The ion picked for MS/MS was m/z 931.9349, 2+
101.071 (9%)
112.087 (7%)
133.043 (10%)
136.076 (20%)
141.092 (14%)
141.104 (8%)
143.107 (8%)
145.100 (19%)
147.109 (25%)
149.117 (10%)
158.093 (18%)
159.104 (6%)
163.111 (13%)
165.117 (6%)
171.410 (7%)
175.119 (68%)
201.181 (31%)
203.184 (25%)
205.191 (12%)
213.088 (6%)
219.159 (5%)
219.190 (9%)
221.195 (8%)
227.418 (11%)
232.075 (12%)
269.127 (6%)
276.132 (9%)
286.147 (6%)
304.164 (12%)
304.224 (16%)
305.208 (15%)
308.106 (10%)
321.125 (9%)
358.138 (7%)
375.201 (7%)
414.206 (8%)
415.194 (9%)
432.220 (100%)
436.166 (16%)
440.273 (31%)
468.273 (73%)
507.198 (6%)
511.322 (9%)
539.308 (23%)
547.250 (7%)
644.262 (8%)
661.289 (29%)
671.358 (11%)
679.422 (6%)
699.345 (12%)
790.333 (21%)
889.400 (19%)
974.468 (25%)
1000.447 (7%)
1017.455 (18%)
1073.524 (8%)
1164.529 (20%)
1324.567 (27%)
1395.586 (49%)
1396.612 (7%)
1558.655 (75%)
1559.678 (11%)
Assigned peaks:
- immonium Q, 101.071
- immonium R-NH3, 112.087
- immonium C(cam), 133.043
- immonium Y, 136.076
- y1-NH3, 158.093
- y1, 175.119
- internal AC[+57.0215], 232.075
- internal FQ, 276.132
- y2-H2O, 286.147
- y2, 304.164
- internal C[+57.0215]F, 308.106
- internal NDQ, 358.138
- internal FQV, 375.201
- y3-H2O, 414.206
- y3-NH3, 415.194
- y3, 432.220
- internal C[+57.0215]FQ, 436.166
- a1, 440.273
- b1, 468.273
- a2, 511.322
- b2, 539.308
- y4, 547.250
- y5-NH3, 644.262
- y5, 661.289
- a3, 671.358
- b3, 699.345
- y6, 790.333
- y7, 889.400
- b5, 974.468
- y8-NH3, 1000.447
- y8, 1017.455
- b6, 1073.524
- y9, 1164.529
- y10, 1324.567
- y11, 1395.586
Candidate peptides:
1. [+304.2054]-YAC[+57.0215]FQVENDQER: confident
Elemental formula: C72[13C]7H119N22[15N]O27S; Theoretical neutral mass: 1861.8572 Da; Matched intensity: 66%; Bond coverage: 11 of 11; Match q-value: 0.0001

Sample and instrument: Source organism: Capra hircus. Experimental condition: strain: Anhui white goat; material: ovary; itraq mix: prepubertal and pubertal ovaries. The proteins had been digested by trypsin. Instrument = Q Exactive HF.